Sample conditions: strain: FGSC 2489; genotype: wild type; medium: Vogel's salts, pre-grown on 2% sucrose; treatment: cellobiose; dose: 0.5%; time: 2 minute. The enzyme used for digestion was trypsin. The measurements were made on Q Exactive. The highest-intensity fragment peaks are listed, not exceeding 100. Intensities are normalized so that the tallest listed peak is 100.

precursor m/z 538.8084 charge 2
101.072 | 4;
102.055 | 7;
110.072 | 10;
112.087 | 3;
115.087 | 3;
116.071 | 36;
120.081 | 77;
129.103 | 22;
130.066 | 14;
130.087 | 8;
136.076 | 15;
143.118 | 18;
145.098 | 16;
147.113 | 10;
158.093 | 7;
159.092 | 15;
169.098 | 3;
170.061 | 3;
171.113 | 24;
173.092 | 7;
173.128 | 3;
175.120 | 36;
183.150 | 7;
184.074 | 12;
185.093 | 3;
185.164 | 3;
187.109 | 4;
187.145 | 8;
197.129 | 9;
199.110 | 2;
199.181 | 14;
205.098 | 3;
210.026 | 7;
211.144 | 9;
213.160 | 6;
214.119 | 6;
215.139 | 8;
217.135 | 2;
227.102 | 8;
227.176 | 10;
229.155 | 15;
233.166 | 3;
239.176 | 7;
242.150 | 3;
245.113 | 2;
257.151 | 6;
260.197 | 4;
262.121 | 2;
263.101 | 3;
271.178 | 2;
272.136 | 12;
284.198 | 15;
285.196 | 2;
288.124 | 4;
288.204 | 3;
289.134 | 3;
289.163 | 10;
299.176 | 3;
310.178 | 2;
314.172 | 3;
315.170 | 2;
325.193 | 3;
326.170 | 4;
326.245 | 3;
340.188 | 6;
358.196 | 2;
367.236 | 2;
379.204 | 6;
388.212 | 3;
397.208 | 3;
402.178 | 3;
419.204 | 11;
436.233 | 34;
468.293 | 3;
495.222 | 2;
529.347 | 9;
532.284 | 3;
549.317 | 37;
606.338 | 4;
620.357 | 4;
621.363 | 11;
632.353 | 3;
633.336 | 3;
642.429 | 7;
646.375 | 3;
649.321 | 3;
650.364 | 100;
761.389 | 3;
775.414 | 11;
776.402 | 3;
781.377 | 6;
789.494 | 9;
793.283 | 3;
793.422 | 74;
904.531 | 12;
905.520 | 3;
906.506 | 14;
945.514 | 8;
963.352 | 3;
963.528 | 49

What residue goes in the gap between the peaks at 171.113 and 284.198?
Between the peaks lies a gap of 113.085, matching leucine or isoleucine (L/I), for which the residue mass is 113.084.

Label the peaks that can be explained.
175.120 y(1)
289.163 y(2)
436.233 y(3)
549.317 y(4)
650.364 y(5)
793.422 y(6)
906.506 y(7)
963.528 y(8)
171.113 b(2)
284.198 b(3)
158.093 y(1)-NH3
272.136 y(2)-NH3
419.204 y(3)-NH3
532.284 y(4)-NH3
632.353 y(5)-H2O
633.336 y(5)-NH3
775.414 y(6)-H2O
776.402 y(6)-NH3
388.212 y(6)-H2O++
945.514 y(8)-H2O
143.118 a(2)
187.145 internal TL-CO
197.129 internal TL-H2O
215.139 internal TL
227.102 internal E(+14.02)T-H2O
229.155 internal LE(+14.02)-CO
245.113 internal E(+14.02)T
257.151 internal LE(+14.02)
262.121 internal FN
314.172 internal GLE(+14.02)
340.188 internal LE(+14.02)T-H2O
358.196 internal LE(+14.02)T
112.087 imm(R-NH3)
120.081 imm(F)

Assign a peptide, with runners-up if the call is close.
1) LGLE(+14.02)TLFNR (90%)

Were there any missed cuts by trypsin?
Missed sites: 0.

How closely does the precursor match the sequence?
Computed m/z 538.8086, giving -0.3 ppm error.

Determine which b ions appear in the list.
b2 and b3.

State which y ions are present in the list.
y1, y2, y3, y4, y5, y6, y7 and y8.